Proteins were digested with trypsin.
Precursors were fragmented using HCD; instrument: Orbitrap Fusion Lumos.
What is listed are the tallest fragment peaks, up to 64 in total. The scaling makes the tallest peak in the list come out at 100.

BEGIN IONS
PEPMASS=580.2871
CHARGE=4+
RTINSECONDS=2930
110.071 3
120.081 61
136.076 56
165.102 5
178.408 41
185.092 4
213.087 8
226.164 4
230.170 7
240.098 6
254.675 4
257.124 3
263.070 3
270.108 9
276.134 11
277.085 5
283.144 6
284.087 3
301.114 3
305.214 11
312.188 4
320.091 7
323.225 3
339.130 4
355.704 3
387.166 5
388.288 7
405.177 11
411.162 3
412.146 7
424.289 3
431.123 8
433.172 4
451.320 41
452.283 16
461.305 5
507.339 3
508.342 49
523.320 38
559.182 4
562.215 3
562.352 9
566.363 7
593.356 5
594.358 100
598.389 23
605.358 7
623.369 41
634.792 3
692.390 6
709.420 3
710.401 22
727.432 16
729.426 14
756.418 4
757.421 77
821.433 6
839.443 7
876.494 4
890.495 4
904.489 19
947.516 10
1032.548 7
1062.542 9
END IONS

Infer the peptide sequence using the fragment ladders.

The neutral mass of the precursor (m/z 580.2871, 4+) is 2317.119 Da.

y series, reading in from the C-terminus, initial value water plus a proton (19.018):
y1 451.320: +432.302 = K(+304.21)
y2 508.342: +57.022 = G
y3 623.369: +115.027 = possibly D
y4 710.401: +87.032 = S
y5 839.443: +129.042 = E
Last y ion to whole peptide (MH+): 1478.68 = a gap (residues unknown)

b series, reading in from the N-terminus, initial value a proton (1.007):
b1 452.283: +451.276 = F with the terminal +304.21
b2 523.320: +71.037 = A
b3 594.358: +71.038 = A
b4 757.421: +163.063 = Y
b5 904.489: +147.068 = F
b6 1032.548: +128.059 = Q

b 1032.548 plus y 839.443 differs from the neutral mass plus two protons by 447.14 = a gap (residues unknown)

So far the sequence reads [TMTpro]-FAAYFQ[447.14]ES[115.027]GK[TMTpro], with masses in place of the unread parts.

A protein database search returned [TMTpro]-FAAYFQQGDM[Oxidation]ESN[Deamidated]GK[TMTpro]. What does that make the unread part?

QGDM[Oxidation] accounts for the 447.14 gap (calc. 447.142).
N[Deamidated] accounts for the 115.027 gap (calc. 115.027).
Whole peptide: calculated 2317.118 Da, measured 2317.119.

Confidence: firm
Annotated peaks: Imm-F = 120.081; Imm-Y = 136.076; y1++ = 226.164; y2++ = 254.675; QQ internal = 257.124; DM[Oxidation] internal = 263.070; FQ internal = 276.134; M[Oxidation]E internal = 277.085; QGD internal = 301.114; intact tag = 305.214; y3++ = 312.188; GDM[Oxidation] internal = 320.091; y4++ = 355.704; a1+ = 424.289; y1+ = 451.320; b1+ = 452.283; y2+ = 508.342; b2+ = 523.320; a3+ = 566.363; b3+ = 594.358; y3-H2O+ = 605.358; y3+ = 623.369; y9-H2O++ = 634.792; y4-H2O+ = 692.390; y4+ = 710.401; a4+ = 729.426; b4+ = 757.421; y5-H2O+ = 821.433; y5+ = 839.443; a5+ = 876.494; b5+ = 904.489; b6+ = 1032.548